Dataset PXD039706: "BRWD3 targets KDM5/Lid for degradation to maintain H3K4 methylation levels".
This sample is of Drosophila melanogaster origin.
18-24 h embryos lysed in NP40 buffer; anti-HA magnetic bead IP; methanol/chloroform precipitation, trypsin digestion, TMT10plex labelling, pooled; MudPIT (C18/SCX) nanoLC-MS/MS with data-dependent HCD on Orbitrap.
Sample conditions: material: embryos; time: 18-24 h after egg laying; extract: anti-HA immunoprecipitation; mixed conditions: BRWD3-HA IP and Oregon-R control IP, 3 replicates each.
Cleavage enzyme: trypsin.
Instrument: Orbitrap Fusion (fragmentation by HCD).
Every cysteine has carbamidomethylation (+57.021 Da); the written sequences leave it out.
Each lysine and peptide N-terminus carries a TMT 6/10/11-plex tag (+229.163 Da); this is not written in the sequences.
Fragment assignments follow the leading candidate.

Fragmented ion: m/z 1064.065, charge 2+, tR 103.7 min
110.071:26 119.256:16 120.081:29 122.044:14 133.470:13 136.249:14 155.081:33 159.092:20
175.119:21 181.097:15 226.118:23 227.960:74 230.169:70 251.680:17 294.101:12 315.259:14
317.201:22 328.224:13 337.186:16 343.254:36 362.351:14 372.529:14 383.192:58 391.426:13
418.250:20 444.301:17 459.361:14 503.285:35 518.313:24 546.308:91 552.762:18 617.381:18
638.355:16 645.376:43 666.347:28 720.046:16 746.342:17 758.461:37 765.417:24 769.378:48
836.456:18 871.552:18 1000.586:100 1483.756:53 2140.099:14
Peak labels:
y1 +R 175.119
y5 769.378
b1 +S 317.201
b2 +T 418.250
b3 +Q 546.308
b4 +V 645.376
a3 518.313
a4 617.381
imm(F) 120.081
imm(W) 159.092
whole tag 230.169
Top candidate: STQVPQFILDNWFFR, probability 0.90
Mods: only the fixed ones; Elemental formula: C99[13C]4H148N23[15N]O25; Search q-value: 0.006; Source protein: Putative ATP-dependent RNA helicase DHX57 (Dmel\CG1582, Q9VZ55); Measured neutral mass: 2126.115 Da